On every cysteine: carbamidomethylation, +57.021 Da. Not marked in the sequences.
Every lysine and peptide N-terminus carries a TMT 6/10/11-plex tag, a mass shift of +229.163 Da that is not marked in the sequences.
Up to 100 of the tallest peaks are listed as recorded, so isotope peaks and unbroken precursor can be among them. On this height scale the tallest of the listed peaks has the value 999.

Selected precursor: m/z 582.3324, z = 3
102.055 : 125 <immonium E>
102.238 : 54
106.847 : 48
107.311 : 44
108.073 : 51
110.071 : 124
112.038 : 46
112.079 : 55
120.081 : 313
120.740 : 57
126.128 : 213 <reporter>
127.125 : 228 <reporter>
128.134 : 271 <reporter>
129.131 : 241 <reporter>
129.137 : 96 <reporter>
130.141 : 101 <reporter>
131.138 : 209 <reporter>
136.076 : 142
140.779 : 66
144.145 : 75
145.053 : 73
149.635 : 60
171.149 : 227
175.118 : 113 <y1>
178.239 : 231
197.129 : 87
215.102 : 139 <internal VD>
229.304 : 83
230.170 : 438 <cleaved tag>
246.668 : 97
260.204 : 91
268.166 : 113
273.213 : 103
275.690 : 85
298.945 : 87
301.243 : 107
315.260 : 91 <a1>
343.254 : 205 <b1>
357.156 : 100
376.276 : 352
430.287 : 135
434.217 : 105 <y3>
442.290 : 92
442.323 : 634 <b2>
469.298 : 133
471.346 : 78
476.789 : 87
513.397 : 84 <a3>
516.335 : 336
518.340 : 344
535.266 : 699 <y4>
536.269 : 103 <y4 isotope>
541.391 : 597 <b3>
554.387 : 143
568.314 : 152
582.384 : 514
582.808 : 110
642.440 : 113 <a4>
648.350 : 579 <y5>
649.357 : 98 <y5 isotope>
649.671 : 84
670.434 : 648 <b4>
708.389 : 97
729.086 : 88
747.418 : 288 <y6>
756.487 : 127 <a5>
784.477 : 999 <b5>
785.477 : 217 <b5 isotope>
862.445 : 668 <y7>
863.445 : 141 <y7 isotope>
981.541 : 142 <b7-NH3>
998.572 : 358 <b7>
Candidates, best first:
1. LVVENVDVLTQMR | 99%
Modified residues: only the fixed ones | Chemical formula: C73[13C]4H134N19[15N]O23S | Calculated monoisotopic mass: 1743.9756 Da | Error: -0.1 ppm | Share of listed intensity explained: 63% | Cleavages seen: 11 of 12 | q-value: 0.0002 | Observed mass: 1743.975 Da

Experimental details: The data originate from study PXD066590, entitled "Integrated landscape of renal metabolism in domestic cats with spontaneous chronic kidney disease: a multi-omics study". The sample originates from Felis catus. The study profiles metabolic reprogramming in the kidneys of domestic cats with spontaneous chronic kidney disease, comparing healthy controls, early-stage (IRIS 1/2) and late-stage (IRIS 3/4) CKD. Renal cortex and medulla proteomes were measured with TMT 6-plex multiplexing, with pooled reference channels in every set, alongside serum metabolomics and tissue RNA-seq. Sample conditions: material: kidney medulla. Digestion protease: trypsin. Spectra from Orbitrap Fusion Lumos.